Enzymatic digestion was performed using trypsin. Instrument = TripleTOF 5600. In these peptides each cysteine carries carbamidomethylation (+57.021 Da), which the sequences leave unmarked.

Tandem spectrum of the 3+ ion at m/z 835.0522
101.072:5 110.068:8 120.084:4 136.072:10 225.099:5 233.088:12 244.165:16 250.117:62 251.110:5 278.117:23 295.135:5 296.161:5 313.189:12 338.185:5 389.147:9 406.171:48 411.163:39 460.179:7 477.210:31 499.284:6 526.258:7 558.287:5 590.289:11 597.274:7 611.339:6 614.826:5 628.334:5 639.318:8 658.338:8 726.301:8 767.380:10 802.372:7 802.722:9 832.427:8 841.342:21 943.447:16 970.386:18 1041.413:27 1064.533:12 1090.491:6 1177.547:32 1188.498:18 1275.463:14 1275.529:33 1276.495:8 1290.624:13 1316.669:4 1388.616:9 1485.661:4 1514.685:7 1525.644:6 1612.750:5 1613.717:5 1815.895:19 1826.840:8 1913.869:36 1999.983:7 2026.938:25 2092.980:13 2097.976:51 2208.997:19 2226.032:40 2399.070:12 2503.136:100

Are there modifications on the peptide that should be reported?
Yes, it bears phosphorylation on S20.

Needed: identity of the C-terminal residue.
Lysine, written K.

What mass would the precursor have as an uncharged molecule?
2502.135 Da, which is the difference m/z − 1.00728 multiplied by 3.

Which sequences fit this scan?
NYQAISTISHISFAEDESVS[Phospho]PK
Confidence: confident

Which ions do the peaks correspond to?
mz,ion
244.165,y2
411.163,y3
597.274,y5
726.301,y6
841.342,y7
970.386,y8
1041.413,y9
1188.498,y10
1275.529,y11
1388.616,y12
1525.644,y13
1826.840,y16
1913.869,y17
2026.938,y18
2097.976,y19
2226.032,y20
278.117,b2
406.171,b3
477.210,b4
590.289,b5
558.287,b10^2
614.826,b11^2
658.338,b12^2
767.380,b14^2
2092.980,b19
313.189,y3-98
499.284,y5-98
628.334,y6-98
943.447,y9-98
1090.491,y10-98
1177.547,y11-98
1290.624,y12-98
1514.685,y14-98
1815.895,y17-98
1999.983,y19-98
2208.997,y20-17
1064.533,y20-98^2
389.147,b3-17
460.179,b4-17
250.117,a2
2503.136,parent
225.099,int SH
338.185,int ISH
101.072,immonium Q
110.068,immonium H
120.084,immonium F

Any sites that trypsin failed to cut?
Count: 0.